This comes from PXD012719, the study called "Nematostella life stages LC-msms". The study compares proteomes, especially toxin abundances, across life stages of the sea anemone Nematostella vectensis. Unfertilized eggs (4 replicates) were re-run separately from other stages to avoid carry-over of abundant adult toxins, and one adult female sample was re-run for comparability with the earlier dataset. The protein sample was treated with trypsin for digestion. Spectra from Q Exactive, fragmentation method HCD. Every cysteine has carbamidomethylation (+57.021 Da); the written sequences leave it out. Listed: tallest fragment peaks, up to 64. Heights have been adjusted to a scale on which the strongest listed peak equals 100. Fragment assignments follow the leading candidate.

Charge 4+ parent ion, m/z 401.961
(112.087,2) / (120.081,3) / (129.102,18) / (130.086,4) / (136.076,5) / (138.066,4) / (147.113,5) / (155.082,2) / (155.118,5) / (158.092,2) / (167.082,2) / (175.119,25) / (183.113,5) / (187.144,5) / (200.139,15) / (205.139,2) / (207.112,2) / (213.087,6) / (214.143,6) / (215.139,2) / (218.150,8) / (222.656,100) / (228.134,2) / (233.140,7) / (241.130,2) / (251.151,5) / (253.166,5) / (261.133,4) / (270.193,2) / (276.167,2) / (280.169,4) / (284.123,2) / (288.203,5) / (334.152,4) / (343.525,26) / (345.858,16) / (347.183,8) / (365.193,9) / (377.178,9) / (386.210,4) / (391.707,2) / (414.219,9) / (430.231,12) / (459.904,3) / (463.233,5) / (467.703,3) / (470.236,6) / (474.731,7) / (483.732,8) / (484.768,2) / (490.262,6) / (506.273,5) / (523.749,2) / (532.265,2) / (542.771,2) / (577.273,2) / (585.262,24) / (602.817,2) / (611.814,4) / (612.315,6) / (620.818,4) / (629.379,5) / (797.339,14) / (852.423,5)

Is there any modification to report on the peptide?
Nope.

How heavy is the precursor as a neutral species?
Neutral mass: 1603.815 Da; formula: (m/z − 1.00728) × 4.

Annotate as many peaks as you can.
immonium R-NH3 at 112.087, y1-NH3 at 158.092, y1 at 175.119, a2 at 200.139, internal PD at 213.087, y3-NH3^2 at 214.143, y3^2 at 222.656, b2 at 228.134, internal LH at 251.151, internal LR at 270.193, y4^2 at 280.169, y8^3 at 343.525, b3-H2O at 347.183, b3 at 365.193, y6^2 at 386.210, y10^3 at 414.219, y11^3 at 459.904, internal LHPD at 463.233, internal PDTR at 470.236, y8-NH3^2 at 506.273, b5 at 577.273, y10-H2O^2 at 611.814, y10-NH3^2 at 612.315, y10^2 at 620.818

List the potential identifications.
NLHPDTRPDDLRR
Posterior probability: 0.99
Not ruled out: none in contention

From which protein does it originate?
Serine/arginine-rich splicing factor 10 (NEMVEDRAFT_v1g81449, A7RH27), residues 16 to 28.

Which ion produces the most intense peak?
The ion at m/z 222.656 is y3^2, corresponding to the last 3 residues (LRR), charge 2+.